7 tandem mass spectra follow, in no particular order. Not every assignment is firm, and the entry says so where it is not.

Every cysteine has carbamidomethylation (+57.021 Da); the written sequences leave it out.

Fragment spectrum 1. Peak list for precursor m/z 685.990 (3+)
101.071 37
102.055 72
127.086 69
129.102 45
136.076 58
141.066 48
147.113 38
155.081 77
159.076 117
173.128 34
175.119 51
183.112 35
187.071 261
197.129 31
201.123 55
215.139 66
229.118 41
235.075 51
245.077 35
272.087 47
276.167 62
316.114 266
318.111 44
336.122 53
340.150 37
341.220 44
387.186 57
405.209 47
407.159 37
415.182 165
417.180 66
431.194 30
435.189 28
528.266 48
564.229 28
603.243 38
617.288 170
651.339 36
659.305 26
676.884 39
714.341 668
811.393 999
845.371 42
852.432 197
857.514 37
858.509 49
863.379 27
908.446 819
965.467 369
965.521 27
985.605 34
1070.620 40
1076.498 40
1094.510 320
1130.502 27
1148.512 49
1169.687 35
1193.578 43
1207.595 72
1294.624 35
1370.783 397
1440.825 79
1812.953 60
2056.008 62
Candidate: GEEVISM[Oxidation]TVEGPPPPDE[Methyl]SR
Estimated confidence: 75%
Could also be: GEEVISM[Oxidation]TVEGPPPPDESR[Methyl] (5%); anything else (20%)
Localization is not certain.
Explained peaks (top candidate): 175.119 y1 | 405.209 y3 | 617.288 y5 | 714.341 y6 | 811.393 y7 | 908.446 y8 | 965.467 y9 | 1094.510 y10 | 1193.578 y11 | 1294.624 y12 | 187.071 b2 | 316.114 b3 | 415.182 b4 | 528.266 b5 | 863.379 b8 | 1148.512 b11 | 1076.498 y10-H2O | 845.371 b8-H2O | 1130.502 b11-H2O | 159.076 a2 | 387.186 a4 | 127.086 int(GP-CO) | 155.081 int(GP) | 173.128 int(IS-CO) | 183.112 int(IS-H2O) | 201.123 int(IS) | 229.118 int(EV) | 235.075 int(SM[Oxidation]) | 318.111 int(SM[Oxidation]T-H2O) | 336.122 int(SM[Oxidation]T) | 435.189 int(SM[Oxidation]TV) | 102.055 imm(E)

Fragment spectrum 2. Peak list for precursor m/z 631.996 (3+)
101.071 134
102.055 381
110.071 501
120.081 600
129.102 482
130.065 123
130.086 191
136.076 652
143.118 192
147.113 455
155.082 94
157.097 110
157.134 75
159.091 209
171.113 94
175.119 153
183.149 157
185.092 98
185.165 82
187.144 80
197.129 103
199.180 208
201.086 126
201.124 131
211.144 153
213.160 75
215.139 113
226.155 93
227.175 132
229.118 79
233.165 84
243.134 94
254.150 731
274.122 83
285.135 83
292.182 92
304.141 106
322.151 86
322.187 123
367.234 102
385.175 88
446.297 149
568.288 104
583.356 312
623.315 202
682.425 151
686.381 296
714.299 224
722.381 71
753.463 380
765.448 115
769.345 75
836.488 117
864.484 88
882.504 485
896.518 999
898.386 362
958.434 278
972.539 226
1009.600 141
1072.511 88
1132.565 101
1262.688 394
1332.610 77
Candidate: SPHFWNELEAVHSLVK with an M+1 precursor
Estimated confidence: 99%
Monoisotopic mass: 1891.9581 Da
Backbone bonds with an ion: 10 of 15
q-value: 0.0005
Explained peaks: 147.113 y1 | 446.297 y4 | 583.356 y5 | 292.182 y5++ | 682.425 y6 | 753.463 y7 | 882.504 y8 | 185.092 b2 | 322.151 b3 | 769.345 b6 | 385.175 b6++ | 898.386 b7 | 129.102 y1-H2O | 130.086 y1-NH3 | 215.139 y4-NH3++ | 304.141 b3-H2O | 157.097 a2 | 102.055 imm(E) | 110.071 imm(H) | 120.081 imm(F) | 159.091 imm(W)

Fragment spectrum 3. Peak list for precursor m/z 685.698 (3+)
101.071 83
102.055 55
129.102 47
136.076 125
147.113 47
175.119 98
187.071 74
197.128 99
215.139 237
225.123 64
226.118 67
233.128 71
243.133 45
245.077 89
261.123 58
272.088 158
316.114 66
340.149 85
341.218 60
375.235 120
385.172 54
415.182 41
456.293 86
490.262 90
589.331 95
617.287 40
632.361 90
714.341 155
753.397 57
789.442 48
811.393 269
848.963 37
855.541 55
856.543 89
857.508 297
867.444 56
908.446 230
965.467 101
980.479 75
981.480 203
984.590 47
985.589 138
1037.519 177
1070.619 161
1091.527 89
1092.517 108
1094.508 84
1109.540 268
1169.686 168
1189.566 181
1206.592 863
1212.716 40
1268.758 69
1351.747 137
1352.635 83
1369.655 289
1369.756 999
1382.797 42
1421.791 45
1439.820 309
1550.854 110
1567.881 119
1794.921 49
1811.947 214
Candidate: EIDEQGNVVNVPKPSSTLK with an M+1 precursor
Estimated confidence: 99%
Monoisotopic mass: 2053.0691 Da
Backbone bonds with an ion: 11 of 18
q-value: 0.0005
Explained peaks: 147.113 y1 | 632.361 y6 | 857.508 y8 | 1070.619 y10 | 1169.686 y11 | 1268.758 y12 | 1382.797 y13 | 1439.820 y14 | 1567.881 y15 | 848.963 y16++ | 1811.947 y17 | 243.133 b2 | 129.102 y1-H2O | 1550.854 y15-NH3 | 225.123 b2-H2O | 340.149 b3-H2O | 102.055 a1 | 215.139 a2 | 101.071 imm(Q)

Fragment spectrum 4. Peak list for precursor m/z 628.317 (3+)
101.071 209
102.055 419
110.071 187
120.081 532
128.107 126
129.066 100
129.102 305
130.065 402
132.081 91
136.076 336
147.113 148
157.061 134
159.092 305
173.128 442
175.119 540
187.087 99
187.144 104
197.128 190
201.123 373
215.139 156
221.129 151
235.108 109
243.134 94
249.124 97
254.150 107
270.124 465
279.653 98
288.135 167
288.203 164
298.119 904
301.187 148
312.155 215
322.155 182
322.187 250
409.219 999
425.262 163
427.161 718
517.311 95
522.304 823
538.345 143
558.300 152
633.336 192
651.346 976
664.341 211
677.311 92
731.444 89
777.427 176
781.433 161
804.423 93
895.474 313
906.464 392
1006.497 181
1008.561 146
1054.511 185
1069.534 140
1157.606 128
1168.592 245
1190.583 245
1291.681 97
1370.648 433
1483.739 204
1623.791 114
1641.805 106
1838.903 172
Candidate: GALGTLN[Deamidated]SCLNNELHLR
Estimated confidence: 95%
Monoisotopic mass: 1881.9367 Da
Backbone bonds with an ion: 12 of 16
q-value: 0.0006
Explained peaks: 175.119 y1 | 288.203 y2 | 425.262 y3 | 538.345 y4 | 781.433 y6 | 895.474 y7 | 1008.561 y8 | 1168.592 y9 | 1370.648 y11 | 1483.739 y12 | 1641.805 y14 | 129.066 b2 | 677.311 y11-NH3++ | 1623.791 y14-H2O | 101.071 a2 | 102.055 imm(E) | 110.071 imm(H)

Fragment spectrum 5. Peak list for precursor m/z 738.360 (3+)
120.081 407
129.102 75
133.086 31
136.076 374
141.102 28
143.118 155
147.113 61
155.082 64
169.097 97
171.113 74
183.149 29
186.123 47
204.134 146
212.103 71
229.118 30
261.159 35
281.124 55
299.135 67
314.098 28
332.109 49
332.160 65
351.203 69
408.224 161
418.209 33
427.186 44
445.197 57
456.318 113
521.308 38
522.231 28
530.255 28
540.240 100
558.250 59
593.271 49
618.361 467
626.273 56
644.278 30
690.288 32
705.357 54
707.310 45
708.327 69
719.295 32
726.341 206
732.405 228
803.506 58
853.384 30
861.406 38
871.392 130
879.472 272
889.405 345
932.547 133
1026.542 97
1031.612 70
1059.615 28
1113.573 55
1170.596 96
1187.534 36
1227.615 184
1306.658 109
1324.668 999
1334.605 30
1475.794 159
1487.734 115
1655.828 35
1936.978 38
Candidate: GLGGSGEPAYPGGSFFNPLGFGK
Estimated confidence: 75%
Could also be: anything else (25%)
Explained peaks: 147.113 y1 | 204.134 y2 | 351.203 y3 | 408.224 y4 | 521.308 y5 | 261.159 y5++ | 618.361 y6 | 732.405 y7 | 879.472 y8 | 1026.542 y9 | 1113.573 y10 | 1170.596 y11 | 1227.615 y12 | 1324.668 y13 | 1487.734 y14 | 1655.828 y16 | 171.113 b2 | 558.250 b7 | 726.341 b9 | 889.405 b10 | 1187.534 b14 | 1334.605 b15 | 129.102 y1-H2O | 186.123 y2-H2O | 1306.658 y13-H2O | 540.240 b7-H2O | 708.327 b9-H2O | 871.392 b10-H2O | 143.118 a2 | 530.255 a7 | 861.406 a10 | 141.102 int(PA-CO) | 155.082 int(PG) | 169.097 int(PA) | 212.103 int(NP) | 299.135 int(PGGS) | 332.160 int(PAY) | 593.271 int(PGGSFF) | 120.081 imm(F) | 136.076 imm(Y)

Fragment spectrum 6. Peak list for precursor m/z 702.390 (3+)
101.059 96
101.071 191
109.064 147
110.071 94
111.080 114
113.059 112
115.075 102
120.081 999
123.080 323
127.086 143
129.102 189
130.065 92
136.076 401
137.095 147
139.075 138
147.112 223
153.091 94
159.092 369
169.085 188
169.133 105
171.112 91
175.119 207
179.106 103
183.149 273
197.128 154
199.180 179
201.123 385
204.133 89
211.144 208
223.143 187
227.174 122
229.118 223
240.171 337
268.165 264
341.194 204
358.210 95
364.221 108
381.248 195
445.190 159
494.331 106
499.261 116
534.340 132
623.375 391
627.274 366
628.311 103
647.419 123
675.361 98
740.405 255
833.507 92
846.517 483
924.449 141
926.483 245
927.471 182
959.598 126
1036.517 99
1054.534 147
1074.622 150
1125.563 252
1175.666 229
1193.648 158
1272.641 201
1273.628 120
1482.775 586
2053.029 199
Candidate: [Delta:H(2)C(2)]-QILIEPIFAQWIQSAHGK
Estimated confidence: 90%
Monoisotopic mass: 2104.1469 Da
Backbone bonds with an ion: 13 of 17
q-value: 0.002
Explained peaks: 147.112 y1 | 204.133 y2 | 341.194 y3 | 499.261 y5 | 740.405 y7 | 926.483 y8 | 1054.534 y9 | 1125.563 y10 | 1272.641 y11 | 1482.775 y13 | 268.165 b2 | 381.248 b3 | 494.331 b4 | 623.375 b5 | 833.507 b7 | 129.102 y1-H2O | 1036.517 y9-H2O | 628.311 y11-NH3++ | 364.221 b3-NH3 | 127.086 a1 | 240.171 a2 | 183.149 int(PI-CO) | 199.180 int(IL-CO) | 211.144 int(PI) | 227.174 int(IL) | 358.210 int(PIF) | 101.071 imm(Q) | 110.071 imm(H) | 120.081 imm(F) | 159.092 imm(W)

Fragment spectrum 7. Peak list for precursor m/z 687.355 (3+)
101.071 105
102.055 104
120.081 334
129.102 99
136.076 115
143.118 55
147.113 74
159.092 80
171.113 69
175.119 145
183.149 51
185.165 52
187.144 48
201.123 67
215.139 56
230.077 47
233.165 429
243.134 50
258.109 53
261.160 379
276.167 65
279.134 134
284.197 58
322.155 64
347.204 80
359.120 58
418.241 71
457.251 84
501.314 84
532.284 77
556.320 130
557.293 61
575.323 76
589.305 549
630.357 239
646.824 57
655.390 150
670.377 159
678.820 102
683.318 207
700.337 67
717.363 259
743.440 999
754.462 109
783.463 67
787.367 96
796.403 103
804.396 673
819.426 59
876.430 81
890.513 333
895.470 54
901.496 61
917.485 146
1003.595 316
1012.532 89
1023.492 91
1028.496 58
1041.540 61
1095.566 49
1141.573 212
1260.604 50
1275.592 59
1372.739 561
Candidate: IGIASDLLGGDELSEGNAATR with an M+1 precursor
Estimated confidence: 90%
Monoisotopic mass: 2058.0229 Da
Backbone bonds with an ion: 13 of 20
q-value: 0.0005
Explained peaks: 175.119 y1 | 276.167 y2 | 347.204 y3 | 418.241 y4 | 532.284 y5 | 589.305 y6 | 171.113 b2 | 284.197 b3 | 557.293 b6 | 670.377 b7 | 783.463 b8 | 1012.532 b11 | 1141.573 b12 | 700.337 y7-H2O | 787.367 y8-H2O | 143.118 a2 | 230.077 int(GGD) | 359.120 int(GGDE) | 102.055 imm(E)

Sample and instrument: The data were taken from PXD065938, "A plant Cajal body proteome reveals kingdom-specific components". This one is from Nicotiana benthamiana. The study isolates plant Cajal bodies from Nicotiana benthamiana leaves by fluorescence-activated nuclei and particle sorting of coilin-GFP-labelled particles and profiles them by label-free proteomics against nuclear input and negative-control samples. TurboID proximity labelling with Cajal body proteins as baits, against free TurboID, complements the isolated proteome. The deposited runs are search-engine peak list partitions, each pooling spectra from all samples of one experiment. The digest was prepared with trypsin. Charge deconvolution was applied to those fragments whose charge was readable.